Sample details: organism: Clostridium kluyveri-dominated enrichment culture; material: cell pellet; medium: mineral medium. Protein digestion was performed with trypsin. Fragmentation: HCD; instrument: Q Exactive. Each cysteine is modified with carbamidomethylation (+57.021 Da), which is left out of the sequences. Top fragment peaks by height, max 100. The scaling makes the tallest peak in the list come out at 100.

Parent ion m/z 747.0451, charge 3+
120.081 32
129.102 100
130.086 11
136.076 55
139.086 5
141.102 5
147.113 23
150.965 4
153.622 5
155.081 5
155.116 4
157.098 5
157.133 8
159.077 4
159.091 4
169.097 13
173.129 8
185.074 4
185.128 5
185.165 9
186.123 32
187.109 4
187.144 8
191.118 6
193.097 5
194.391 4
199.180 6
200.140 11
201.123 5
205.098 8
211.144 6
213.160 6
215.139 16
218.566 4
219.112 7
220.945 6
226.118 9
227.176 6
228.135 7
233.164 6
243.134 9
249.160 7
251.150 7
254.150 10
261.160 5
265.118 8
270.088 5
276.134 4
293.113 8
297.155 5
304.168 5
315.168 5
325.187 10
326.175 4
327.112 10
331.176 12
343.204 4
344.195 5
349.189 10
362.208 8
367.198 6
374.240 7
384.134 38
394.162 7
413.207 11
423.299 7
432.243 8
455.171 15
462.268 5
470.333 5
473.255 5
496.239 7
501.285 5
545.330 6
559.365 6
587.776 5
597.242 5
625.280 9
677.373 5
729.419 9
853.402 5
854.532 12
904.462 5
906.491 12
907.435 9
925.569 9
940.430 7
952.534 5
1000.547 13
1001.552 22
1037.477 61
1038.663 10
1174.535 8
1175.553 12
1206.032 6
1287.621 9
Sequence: GKYETIFILHPSLDEEGYK, probability 0.99
PTMs: none
Calculated monoisotopic mass: 2238.1208 Da
Precursor mass error: -3.3 ppm
Explained intensity: 43%
Bonds covered: 11 of 18
Ions assigned: [(120.08, "immonium F"), (129.10, "y1-H2O"), (130.09, "y1-NH3"), (136.08, "immonium Y"), (147.11, "y1"), (169.10, "b2-NH3"), (186.12, "b2"), (331.18, "b3-H2O"), (344.20, "int. TIF-H2O"), (349.19, "b3"), (362.21, "int. TIF"), (367.20, "y3"), (394.16, "int. YET"), (496.24, "y4"), (587.78, "y10²⁺"), (625.28, "y5"), (853.40, "y7"), (940.43, "y8"), (1037.48, "y9"), (1174.54, "y10"), (1287.62, "y11")]